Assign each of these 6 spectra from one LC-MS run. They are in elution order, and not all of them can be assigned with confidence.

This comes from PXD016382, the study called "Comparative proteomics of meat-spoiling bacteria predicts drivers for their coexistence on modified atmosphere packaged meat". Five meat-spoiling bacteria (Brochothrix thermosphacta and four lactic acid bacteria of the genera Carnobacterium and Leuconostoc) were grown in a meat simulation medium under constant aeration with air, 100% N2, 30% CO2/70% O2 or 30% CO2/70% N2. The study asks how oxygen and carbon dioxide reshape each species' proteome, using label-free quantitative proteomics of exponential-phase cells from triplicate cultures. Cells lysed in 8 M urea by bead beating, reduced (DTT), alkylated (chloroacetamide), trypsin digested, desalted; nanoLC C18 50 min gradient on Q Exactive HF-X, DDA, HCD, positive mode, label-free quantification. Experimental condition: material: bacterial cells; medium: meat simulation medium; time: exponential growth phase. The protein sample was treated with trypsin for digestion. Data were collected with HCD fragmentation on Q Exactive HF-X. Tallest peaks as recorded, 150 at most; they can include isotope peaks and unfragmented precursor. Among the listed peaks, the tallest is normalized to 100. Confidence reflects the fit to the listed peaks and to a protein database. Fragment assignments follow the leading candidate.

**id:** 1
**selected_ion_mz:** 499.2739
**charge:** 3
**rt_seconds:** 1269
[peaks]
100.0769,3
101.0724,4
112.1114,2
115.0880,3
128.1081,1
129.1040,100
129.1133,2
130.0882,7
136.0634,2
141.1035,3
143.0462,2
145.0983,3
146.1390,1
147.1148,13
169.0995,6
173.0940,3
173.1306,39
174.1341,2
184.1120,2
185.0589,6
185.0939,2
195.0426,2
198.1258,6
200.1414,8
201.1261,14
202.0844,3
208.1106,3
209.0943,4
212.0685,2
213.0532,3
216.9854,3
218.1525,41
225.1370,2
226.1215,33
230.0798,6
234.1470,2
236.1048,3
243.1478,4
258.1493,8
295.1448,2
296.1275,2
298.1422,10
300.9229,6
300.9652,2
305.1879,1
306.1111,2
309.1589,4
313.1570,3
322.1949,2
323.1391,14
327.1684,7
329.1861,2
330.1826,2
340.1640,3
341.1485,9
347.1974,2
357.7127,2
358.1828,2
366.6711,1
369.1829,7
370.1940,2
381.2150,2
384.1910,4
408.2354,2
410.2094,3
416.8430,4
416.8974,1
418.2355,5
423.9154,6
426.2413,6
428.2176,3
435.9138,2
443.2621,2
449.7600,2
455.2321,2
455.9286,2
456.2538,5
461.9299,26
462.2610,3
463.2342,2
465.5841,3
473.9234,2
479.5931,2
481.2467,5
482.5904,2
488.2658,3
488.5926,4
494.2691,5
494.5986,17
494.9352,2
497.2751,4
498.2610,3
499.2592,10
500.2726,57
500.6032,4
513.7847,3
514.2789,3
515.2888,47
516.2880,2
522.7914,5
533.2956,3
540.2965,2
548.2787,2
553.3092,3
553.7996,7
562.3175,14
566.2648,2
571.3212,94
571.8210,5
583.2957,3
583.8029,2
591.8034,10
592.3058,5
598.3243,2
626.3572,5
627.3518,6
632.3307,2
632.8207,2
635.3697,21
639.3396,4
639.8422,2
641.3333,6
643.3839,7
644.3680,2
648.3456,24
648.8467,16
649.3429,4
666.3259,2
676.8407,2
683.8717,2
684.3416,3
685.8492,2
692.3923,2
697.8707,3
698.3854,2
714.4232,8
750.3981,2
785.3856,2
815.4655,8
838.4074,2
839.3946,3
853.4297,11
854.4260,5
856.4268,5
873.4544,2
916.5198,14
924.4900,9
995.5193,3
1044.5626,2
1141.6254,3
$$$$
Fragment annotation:
Q immonium	101.0724
y1-H2O	129.1040
y1-NH3	130.0882
y1	147.1148
a2	173.1306
a2 iso1	174.1341
b2	201.1261
y2	234.1470
y3	305.1879
b6(2+)	322.1949
internal-SNK	330.1826
b8-H2O(2+)	426.2413
b5-H2O	497.2751
b5	515.2888
b5 iso1	516.2880
y10(2+)	548.2787
y11-NH3(2+)	583.2957
y11-NH3(2+) iso1	583.8029
y11(2+)	591.8034
y11(2+) iso1	592.3058
b6-NH3	626.3572
y12-H2O(2+)	639.3396
y12-H2O(2+) iso1	639.8422
b6	643.3839
y12(2+)	648.3456
y12(2+) iso1	648.8467
y12(2+) iso2	649.3429
y13(2+)	697.8707
y8	853.4297
y8 iso1	854.4260
Ranked matches:
1. TVLSNKPEQGHASK [secure, 99%]
Elemental formula: C63H106N20O22
Mass error: +13.9 ppm
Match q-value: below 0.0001
Observed mass: 1494.800 Da

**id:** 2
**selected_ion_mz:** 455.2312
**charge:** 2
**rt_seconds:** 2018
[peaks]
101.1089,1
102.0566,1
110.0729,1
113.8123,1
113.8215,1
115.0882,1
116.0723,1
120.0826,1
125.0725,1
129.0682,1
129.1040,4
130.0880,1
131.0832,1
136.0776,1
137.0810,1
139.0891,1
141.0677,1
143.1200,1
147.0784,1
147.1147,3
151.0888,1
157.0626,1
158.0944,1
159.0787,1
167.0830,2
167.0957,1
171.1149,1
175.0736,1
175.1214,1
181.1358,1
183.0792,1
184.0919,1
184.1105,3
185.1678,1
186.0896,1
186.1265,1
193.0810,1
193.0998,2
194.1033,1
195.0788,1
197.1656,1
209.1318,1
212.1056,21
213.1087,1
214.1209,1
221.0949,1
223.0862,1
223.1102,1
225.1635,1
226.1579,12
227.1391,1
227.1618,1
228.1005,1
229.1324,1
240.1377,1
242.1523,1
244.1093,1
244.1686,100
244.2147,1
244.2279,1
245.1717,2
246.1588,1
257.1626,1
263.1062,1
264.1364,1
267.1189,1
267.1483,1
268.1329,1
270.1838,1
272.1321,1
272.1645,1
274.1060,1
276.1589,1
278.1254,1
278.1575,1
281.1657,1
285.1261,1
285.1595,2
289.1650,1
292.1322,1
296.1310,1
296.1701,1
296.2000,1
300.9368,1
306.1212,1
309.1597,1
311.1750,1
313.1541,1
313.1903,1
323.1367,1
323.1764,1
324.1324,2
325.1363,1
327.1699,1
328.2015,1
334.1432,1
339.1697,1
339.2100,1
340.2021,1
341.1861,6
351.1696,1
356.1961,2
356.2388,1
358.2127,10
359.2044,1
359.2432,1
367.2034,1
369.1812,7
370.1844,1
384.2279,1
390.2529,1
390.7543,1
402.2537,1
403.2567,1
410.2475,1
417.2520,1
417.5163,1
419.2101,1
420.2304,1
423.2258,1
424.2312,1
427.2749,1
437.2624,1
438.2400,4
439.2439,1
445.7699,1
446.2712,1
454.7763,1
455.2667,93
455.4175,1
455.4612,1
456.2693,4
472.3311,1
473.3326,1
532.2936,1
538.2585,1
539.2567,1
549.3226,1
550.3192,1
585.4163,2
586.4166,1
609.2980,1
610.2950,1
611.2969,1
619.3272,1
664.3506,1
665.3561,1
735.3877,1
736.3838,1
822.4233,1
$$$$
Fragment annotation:
F immonium	120.0826
a2	147.0784
b2-H2O	157.0626
y1-NH3	158.0944
b2	175.0736
y1	175.1214
b3-H2O	228.1005
y2-NH3	272.1321
y2	289.1650
y3	402.2537
y3 iso1	403.2567
y4-NH3	532.2936
y4	549.3226
y5	664.3506
y5 iso1	665.3561
y6	735.3877
y7	822.4233
Ranked matches:
1. SSADFINR [probable, 90%]
Elemental formula: C38H60N12O14
Mass error: +13.9 ppm
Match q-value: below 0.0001
Source protein: UPF0210 protein C122C_1217 (C122C_1217, A0A9Q3XTA6)
Taxon: Leuconostoc gasicomitatum
Observed mass: 908.448 Da

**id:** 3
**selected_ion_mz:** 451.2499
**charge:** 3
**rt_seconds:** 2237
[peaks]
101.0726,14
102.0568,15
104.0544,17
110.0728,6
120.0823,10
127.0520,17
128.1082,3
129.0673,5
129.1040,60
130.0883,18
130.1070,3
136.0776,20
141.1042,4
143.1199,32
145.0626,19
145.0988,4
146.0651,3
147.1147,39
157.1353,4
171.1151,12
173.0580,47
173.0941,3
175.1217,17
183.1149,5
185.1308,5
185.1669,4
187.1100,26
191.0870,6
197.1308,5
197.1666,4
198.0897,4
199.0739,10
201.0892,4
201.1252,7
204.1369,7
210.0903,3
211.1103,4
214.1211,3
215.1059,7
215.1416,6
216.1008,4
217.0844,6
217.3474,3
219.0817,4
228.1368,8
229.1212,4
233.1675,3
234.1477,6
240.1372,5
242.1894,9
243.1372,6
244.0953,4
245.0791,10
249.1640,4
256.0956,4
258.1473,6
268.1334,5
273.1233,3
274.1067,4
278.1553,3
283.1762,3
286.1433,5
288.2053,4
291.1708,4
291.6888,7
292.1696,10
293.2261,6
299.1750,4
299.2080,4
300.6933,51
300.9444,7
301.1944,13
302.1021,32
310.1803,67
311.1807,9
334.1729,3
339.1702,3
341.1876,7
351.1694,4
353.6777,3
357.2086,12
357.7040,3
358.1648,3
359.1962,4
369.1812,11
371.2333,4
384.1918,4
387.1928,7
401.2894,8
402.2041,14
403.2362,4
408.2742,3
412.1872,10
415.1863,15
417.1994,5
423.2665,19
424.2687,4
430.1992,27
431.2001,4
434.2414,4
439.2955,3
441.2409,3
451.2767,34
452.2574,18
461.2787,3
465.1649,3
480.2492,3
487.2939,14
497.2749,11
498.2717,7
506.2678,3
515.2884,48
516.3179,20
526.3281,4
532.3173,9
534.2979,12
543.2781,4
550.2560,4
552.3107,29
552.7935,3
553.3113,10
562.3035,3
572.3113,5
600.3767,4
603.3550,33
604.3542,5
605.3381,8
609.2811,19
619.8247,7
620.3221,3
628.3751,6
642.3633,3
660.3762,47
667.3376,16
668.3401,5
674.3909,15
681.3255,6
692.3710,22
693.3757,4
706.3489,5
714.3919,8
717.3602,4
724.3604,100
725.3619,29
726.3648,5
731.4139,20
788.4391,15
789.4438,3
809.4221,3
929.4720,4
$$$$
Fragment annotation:
E immonium	102.0568
y1-H2O	129.1040
y1-NH3	130.0883
y1-H2O iso1	130.1070
Y immonium	136.0776
y1	147.1147
internal-GLG	228.1368
b2	242.1894
internal-ESG-H2O	256.0956
b5(2+)	258.1473
internal-ESG	274.1067
internal-LGD	286.1433
y2-H2O	292.1696
internal-GDE	302.1021
y2	310.1803
y2 iso1	311.1807
y5(2+)	334.1729
y6-H2O(2+)	353.6777
internal-DEI	358.1648
b3	371.2333
internal-ESGL	387.1928
internal-KESG	402.2041
internal-LGDE	415.1863
y3	423.2665
y3 iso1	424.2687
b4-NH3	441.2409
a5	487.2939
b5-H2O	497.2749
b5	515.2884
y4-H2O	534.2979
y4	552.3107
y4 iso1	553.3113
a6	600.3767
y11(2+)	619.8247
y11(2+) iso1	620.3221
b6	628.3751
y5	667.3376
y5 iso1	668.3401
y6-H2O	706.3489
y6	724.3604
y6 iso1	725.3619
y6 iso2	726.3648
b9	929.4720
Ranked matches:
1. LKESGLGDEIYK [uncertain, 50%]
2. LKESGIGDEIYK [uncertain, 50%]
I/L variants: identical fragment masses.
Observed mass: 1350.728 Da

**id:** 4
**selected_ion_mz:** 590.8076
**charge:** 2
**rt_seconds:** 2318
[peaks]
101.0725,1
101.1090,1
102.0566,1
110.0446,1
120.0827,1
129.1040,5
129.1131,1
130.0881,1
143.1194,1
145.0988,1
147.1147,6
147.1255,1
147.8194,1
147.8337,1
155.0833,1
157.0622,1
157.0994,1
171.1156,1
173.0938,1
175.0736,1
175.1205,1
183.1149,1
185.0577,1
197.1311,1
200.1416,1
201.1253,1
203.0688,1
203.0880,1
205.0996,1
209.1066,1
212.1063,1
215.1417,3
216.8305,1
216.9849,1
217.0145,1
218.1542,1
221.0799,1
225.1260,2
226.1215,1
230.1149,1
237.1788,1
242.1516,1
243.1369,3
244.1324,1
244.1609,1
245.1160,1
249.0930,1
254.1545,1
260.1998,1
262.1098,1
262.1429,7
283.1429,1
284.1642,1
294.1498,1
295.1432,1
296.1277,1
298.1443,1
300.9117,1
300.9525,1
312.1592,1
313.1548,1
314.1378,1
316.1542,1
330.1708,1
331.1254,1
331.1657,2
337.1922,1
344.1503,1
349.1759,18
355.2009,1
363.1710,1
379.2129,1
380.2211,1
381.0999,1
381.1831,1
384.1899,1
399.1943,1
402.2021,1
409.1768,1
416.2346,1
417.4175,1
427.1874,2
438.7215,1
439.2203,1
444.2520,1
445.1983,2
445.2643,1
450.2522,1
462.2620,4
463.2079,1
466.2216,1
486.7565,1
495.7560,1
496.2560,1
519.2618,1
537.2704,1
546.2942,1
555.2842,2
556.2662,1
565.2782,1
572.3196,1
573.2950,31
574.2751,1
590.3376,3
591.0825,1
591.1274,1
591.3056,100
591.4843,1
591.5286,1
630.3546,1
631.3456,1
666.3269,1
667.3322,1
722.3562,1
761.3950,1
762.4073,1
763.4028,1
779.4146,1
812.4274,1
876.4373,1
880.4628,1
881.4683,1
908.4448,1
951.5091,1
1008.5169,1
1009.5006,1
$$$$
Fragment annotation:
Q immonium	101.0725
F immonium	120.0827
a2	145.0988
b2-H2O	155.0833
b2	173.0938
y1	175.1205
y5(2+)	283.1429
y3	379.2129
b4-H2O	384.1899
b4	402.2021
y4	450.2522
y9-H2O(2+)	495.7560
y9-H2O(2+) iso1	496.2560
y10(2+)	555.2842
y5	565.2782
y6	666.3269
y6 iso1	667.3322
y7-H2O	761.3950
y7	779.4146
y8	880.4628
y8 iso1	881.4683
y9	1008.5169
Ranked matches:
1. ATQTLTDAGFR [probable, 90%]
Elemental formula: C50H81N15O18
Mass error: +10.4 ppm
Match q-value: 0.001
Observed mass: 1179.601 Da

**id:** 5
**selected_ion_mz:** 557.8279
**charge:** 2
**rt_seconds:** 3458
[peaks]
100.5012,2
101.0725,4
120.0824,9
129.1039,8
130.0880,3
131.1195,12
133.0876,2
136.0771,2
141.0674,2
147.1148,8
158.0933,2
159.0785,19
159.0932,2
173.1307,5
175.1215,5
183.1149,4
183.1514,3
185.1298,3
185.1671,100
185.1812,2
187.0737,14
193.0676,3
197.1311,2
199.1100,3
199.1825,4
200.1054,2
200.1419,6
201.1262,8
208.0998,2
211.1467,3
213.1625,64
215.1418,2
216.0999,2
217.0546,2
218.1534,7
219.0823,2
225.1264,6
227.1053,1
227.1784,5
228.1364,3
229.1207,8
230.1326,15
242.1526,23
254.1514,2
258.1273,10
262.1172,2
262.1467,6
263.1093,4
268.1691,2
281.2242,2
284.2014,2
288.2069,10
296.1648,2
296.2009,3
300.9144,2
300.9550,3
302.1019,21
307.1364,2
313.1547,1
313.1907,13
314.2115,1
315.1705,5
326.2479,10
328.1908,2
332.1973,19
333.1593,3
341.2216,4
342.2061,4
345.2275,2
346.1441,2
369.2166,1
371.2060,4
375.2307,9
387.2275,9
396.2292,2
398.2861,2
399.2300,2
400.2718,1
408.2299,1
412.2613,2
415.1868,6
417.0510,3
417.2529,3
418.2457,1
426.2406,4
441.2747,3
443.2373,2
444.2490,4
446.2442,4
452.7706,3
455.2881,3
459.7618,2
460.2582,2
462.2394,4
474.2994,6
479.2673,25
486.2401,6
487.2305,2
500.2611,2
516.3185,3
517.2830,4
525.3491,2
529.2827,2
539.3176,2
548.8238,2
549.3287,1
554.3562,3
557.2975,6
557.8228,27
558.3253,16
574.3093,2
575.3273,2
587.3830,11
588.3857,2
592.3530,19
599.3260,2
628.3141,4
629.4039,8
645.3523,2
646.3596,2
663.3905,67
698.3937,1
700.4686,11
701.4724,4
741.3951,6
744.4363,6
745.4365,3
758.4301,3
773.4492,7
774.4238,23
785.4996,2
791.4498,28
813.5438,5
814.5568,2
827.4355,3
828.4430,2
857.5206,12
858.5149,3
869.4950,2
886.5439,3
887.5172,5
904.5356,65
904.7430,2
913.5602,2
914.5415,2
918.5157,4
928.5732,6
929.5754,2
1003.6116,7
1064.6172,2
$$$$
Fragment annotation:
y1-H2O	129.1039
y1-NH3	130.0880
y1	147.1148
a2	159.0785
b2	187.0737
b3	302.1019
y3	375.2307
b4	415.1868
y4	474.2994
precursor-H2O(2+)	548.8238
precursor-H2O(2+) iso1	549.3287
y5	587.3830
y5 iso1	588.3857
y6	700.4686
y6 iso1	701.4724
Ranked matches:
1. DADLILVLDK [probable, 90%]
Elemental formula: C50H87N11O17
Mass error: +11.7 ppm
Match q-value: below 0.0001
Observed mass: 1113.641 Da

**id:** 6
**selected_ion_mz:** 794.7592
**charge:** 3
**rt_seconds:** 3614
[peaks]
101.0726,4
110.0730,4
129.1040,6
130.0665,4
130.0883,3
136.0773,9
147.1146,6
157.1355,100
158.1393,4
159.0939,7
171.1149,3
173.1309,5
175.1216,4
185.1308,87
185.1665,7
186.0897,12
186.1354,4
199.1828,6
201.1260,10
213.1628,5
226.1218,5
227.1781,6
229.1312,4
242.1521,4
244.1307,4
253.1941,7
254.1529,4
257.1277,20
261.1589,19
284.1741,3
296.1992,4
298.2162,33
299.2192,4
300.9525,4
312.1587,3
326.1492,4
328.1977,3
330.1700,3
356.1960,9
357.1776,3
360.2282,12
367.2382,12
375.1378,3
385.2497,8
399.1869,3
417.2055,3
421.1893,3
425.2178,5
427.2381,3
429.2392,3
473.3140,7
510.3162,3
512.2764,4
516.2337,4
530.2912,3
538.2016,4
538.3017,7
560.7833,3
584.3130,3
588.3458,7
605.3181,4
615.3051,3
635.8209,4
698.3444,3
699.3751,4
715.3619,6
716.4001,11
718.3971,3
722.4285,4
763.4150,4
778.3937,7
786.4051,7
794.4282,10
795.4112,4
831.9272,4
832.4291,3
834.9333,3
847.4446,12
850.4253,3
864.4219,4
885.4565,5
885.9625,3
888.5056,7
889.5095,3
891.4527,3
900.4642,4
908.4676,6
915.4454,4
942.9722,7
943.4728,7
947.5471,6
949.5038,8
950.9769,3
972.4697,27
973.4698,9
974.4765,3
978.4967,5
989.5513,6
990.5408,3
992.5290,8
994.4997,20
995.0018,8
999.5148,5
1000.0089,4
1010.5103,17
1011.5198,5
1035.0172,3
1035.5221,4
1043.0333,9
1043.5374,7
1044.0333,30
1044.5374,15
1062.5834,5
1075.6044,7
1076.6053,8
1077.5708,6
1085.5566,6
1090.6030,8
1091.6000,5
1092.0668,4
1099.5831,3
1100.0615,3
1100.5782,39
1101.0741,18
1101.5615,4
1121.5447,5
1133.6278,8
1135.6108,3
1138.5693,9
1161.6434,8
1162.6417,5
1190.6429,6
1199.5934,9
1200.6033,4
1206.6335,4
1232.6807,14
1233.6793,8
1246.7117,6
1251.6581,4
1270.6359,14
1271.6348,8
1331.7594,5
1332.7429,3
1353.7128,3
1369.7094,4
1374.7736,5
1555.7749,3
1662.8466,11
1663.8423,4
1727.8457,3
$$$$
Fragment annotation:
H immonium	110.0730
y1-H2O	129.1040
y1-NH3	130.0883
y1	147.1146
a2	157.1355
a2 iso1	158.1393
b2	185.1308
b2 iso1	186.1354
internal-AVA	242.1521
y2	284.1741
b3	298.2162
b3 iso1	299.2192
internal-LDT-H2O	312.1587
internal-LDT	330.1700
b4-H2O	367.2382
b4	385.2497
internal-SLDT	417.2055
internal-LSLD	429.2392
y12(2+)	635.8209
y6-NH3	698.3444
y6	715.3619
y15(2+)	778.3937
y7	786.4051
y16(2+)	834.9333
y17(2+)	885.4565
y17(2+) iso1	885.9625
y9-CH4SO	908.4676
y8	915.4454
y18(2+)	942.9722
y18(2+) iso1	943.4728
y9	972.4697
y9 iso1	973.4698
y9 iso2	974.4765
y19(2+)	999.5148
y19(2+) iso1	1000.0089
y20(2+)	1043.0333
y20(2+) iso1	1043.5374
y10	1085.5566
y21(2+)	1099.5831
y11	1199.5934
y11 iso1	1200.6033
y12-CH4SO	1206.6335
y12	1270.6359
y12 iso1	1271.6348
y13	1369.7094
y15	1555.7749
Ranked matches:
1. ALLSLDTIDAVANIGEAGNM[+15.9949]LHK [secure, 99%]
Elemental formula: C102H172N28O35S
Mass error: +12.5 ppm
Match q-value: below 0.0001
Observed mass: 2381.256 Da
Apparently also in the isolation window: NAAVAATTGLIAIMDR (2+, m/z 794.44): y1 175.1216, b2 186.0897, b3 257.1277, b4 356.1960, y3 421.1893, b5 427.2381, y5 605.3181, y6 718.3971, y8 888.5056, y9 989.5513, y10 1090.6030, y11 1161.6434, y12 1232.6807, y13 1331.7594